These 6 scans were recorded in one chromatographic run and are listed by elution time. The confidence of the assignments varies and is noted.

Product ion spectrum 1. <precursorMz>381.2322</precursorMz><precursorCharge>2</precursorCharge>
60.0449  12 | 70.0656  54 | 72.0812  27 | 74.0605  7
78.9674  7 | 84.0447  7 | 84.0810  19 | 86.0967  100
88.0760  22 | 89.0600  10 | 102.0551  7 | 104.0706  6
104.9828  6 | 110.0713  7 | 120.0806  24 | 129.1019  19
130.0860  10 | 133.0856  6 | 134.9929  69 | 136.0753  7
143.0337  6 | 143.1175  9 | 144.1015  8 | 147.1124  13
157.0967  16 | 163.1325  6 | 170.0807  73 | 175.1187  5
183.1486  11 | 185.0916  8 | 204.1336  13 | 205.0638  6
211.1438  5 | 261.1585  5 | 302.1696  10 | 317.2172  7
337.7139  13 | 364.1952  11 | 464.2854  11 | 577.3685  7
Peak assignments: 147.1124: y1 | 204.1336: y2 | 317.2172: y3 | 464.2854: y4 | 577.3685: y5 | 337.7139: y6²⁺ | 185.0916: b2 | 129.1019: y1-H2O | 130.0860: y1-NH3 | 60.0449: a1 | 157.0967: a2 | 183.1486: internal-PI-CO | 211.1438: internal-PI | 261.1585: internal-IF | 70.0656: imm P | 84.0810: imm K-NH3 | 86.0967: imm L/I | 120.0806: imm F
Proposed sequence: SPIFLGK
Certainty: 99%
PTMs: none; Precursor error: +2.0 ppm; Specificity: one end was not made by the enzyme

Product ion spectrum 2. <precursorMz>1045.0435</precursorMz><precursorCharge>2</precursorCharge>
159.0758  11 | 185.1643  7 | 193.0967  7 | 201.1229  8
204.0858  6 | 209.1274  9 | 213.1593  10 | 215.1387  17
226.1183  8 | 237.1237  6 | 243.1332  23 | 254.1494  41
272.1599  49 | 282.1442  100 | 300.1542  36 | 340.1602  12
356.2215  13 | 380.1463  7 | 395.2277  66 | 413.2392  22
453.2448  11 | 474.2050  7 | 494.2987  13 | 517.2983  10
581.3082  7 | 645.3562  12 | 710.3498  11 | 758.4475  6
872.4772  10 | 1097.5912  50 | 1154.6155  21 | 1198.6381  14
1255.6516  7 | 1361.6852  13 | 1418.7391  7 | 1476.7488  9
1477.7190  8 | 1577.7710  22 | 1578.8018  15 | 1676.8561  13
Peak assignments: 517.2983: y4 | 645.3562: y5 | 758.4475: y6 | 872.4772: y7 | 1097.5912: y9 | 1198.6381: y10 | 1361.6852: y11 | 1476.7488: y12 | 1577.7710: y13 | 1676.8561: y14 | 300.1542: b2 | 413.2392: b3 | 282.1442: b2-H2O | 395.2277: b3-H2O | 494.2987: b4-H2O | 159.0758: a1 | 272.1599: a2 | 185.1643: internal-IV-CO | 201.1229: internal-VT | 213.1593: internal-IV | 215.1387: internal-EL-CO | 226.1183: internal-PQ | 243.1332: internal-EL | 340.1602: internal-PQN | 380.1463: internal-TDY | 453.2448: internal-PQNL | 710.3498: internal-PQNLQE
Proposed sequence: E(+57.02)IIVTDYTPQNLQELQK
Certainty: 30%
Other contenders: (+57.02)-EIIVTDYTPQNLQELQK (15%); another sequence or form (55%)

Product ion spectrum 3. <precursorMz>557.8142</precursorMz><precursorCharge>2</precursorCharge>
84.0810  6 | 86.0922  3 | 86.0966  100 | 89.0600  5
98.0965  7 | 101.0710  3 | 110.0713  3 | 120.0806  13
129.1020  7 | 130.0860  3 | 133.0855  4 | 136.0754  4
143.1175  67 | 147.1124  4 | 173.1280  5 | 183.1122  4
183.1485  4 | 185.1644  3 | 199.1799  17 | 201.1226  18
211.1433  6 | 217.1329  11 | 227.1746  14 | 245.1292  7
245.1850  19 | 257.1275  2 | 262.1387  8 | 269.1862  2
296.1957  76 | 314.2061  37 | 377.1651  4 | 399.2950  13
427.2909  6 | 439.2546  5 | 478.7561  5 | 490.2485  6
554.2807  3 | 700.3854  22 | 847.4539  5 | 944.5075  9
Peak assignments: 147.1124: y1 | 262.1387: y2 | 377.1651: y3 | 490.2485: y4 | 700.3854: y6 | 847.4539: y7 | 944.5075: y8 | 129.1020: y1-H2O | 130.0860: y1-NH3 | 143.1175: a1 | 183.1485: internal-PI-CO | 199.1799: internal-II-CO | 211.1433: internal-PI | 217.1329: internal-PF-CO | 227.1746: internal-II | 245.1292: internal-PF | 439.2546: internal-PIID | 554.2807: internal-PIIDD | 84.0810: imm K-NH3 | 86.0966: imm L/I | 120.0806: imm F
Proposed sequence: (+57.02)-LPFPIIDDK
Certainty: 40%
Other contenders: another sequence or form (60%)

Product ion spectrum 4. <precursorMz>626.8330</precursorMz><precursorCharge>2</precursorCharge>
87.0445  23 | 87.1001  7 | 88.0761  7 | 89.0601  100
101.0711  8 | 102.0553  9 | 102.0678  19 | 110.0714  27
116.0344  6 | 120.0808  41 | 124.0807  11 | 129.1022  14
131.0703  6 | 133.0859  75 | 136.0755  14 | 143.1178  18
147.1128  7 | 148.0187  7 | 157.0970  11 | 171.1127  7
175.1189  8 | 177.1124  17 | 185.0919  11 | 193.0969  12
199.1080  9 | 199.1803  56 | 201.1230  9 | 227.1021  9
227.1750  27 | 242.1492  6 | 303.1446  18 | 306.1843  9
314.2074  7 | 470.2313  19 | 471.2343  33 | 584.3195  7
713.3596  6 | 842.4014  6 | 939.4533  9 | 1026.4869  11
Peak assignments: 303.1446: y2 | 471.2343: y4 | 584.3195: y5 | 713.3596: y6 | 842.4014: y7 | 939.4533: y8 | 470.2313: y8²⁺ | 1026.4869: y9 | 227.1750: b2 | 314.2074: b3 | 199.1803: a2 | 102.0553: imm E | 110.0714: imm H | 120.0808: imm F
Proposed sequence: LISPEELPAHF
Certainty: 99%
PTMs: none; Precursor error: +1.2 ppm; Specificity: one end was not made by the enzyme

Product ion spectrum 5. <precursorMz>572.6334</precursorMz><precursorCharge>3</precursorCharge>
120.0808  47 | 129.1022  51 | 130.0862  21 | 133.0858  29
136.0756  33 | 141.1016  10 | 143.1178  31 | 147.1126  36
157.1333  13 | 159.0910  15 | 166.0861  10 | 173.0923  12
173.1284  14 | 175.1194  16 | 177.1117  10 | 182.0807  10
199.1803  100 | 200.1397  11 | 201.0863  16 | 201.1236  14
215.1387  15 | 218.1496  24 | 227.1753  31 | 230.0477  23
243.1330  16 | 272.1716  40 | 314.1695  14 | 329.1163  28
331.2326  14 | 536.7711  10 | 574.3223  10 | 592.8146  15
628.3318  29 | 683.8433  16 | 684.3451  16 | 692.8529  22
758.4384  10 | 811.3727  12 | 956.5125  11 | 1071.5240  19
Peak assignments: 147.1126: y1 | 218.1496: y2 | 331.2326: y3 | 574.3223: y5 | 758.4384: y7 | 227.1753: b2 | 129.1022: y1-H2O | 130.0862: y1-NH3 | 200.1397: y2-H2O | 201.1236: y2-NH3 | 628.3318: y6-NH3 | 199.1803: a2 | 314.1695: internal-LEA
Proposed sequence: LLEALDDM(+57.02)LAQDIAK
Certainty: 15%
Other contenders: LLEALD(+57.02)DMLAQDIAK (5%); LLEALDD(+57.02)MLAQDIAK (5%); another sequence or form (75%)

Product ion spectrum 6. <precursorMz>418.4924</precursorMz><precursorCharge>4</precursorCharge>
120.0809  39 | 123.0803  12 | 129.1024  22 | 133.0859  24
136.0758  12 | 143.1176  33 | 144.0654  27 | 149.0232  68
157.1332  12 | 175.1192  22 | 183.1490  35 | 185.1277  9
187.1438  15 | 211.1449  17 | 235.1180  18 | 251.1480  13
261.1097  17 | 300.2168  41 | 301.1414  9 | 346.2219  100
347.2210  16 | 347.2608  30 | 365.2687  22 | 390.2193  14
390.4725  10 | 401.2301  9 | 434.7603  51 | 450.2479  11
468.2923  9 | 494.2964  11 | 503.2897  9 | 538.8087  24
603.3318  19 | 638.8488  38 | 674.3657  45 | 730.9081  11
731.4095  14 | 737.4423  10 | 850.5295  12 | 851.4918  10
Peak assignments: 175.1192: y1 | 468.2923: y4 | 434.7603: y7²⁺ | 503.2897: y8²⁺ | 538.8087: y9²⁺ | 603.3318: y10²⁺ | 638.8488: y11²⁺ | 674.3657: y12²⁺ | 730.9081: y13²⁺ | 390.2193: y14⁴⁺ | 211.1449: b2 | 851.4918: y7-NH3 | 183.1490: a2 | 401.2301: internal-PFR | 120.0809: imm F | 390.4725: y14⁴⁺ isotope | 731.4095: y13²⁺ isotope
Proposed sequence: LPLAAQ(+0.98)AHPFRPPVR
Certainty: 99%
PTMs: deamidation on Q6; Precursor error: -0.7 ppm

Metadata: Recorded for this sample: genotype: wild type; material: lung. The peptides result from digestion with trypsin. Peptides were fragmented with HCD.